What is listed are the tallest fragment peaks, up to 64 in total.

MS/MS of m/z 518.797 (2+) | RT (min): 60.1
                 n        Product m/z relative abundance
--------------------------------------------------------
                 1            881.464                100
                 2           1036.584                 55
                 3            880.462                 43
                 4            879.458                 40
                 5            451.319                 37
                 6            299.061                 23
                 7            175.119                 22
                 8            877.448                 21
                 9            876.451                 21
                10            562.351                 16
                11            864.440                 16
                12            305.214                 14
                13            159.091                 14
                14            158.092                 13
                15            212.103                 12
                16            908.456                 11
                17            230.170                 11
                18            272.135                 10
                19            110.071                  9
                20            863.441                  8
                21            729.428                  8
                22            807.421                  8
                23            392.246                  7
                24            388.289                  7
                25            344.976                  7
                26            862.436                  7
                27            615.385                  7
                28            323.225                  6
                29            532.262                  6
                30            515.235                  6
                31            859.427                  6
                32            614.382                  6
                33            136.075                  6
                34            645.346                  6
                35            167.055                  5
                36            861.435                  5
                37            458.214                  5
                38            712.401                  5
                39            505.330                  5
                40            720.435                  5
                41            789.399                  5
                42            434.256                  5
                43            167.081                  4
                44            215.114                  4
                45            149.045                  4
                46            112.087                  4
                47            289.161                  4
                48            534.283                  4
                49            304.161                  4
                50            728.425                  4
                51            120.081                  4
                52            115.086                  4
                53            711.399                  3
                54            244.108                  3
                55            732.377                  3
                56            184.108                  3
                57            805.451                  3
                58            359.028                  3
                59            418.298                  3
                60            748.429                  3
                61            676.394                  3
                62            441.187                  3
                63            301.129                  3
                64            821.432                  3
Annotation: 112.087 -> imm(R-NH3), 158.092 -> y1-NH3, 159.091 -> imm(W), 175.119 -> y1, 215.114 -> y2-NH3, 272.135 -> y3-NH3, 289.161 -> y3, 305.214 -> intact tag, 392.246 -> b1, 458.214 -> y4-NH3, 505.330 -> b2, 515.235 -> y5-NH3, 532.262 -> y5, 562.351 -> b3, 645.346 -> y6, 720.435 -> a4, 748.429 -> b4, 805.451 -> b5, 1036.584 -> p
What it could be:
* (+304.21)-SLGWGGR [confident, 99%]
PTMs: a TMTpro tag on the N-terminus
Elemental formula: C40[13C]7H74N12[15N]2O12
Calculated mass: 1035.5786 Da
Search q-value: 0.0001
Protein: Alpha-1,3/1,6-mannosyltransferase ALG2 (Alg2, Q9DBE8)
Organism: Mus musculus
Observed mass: 1035.579 Da
Residues the ladder does not order: none

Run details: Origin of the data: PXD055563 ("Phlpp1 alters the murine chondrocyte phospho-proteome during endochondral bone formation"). The analysed material came from Mus musculus. The protease used was trypsin. MS/MS acquired on Orbitrap Fusion Lumos.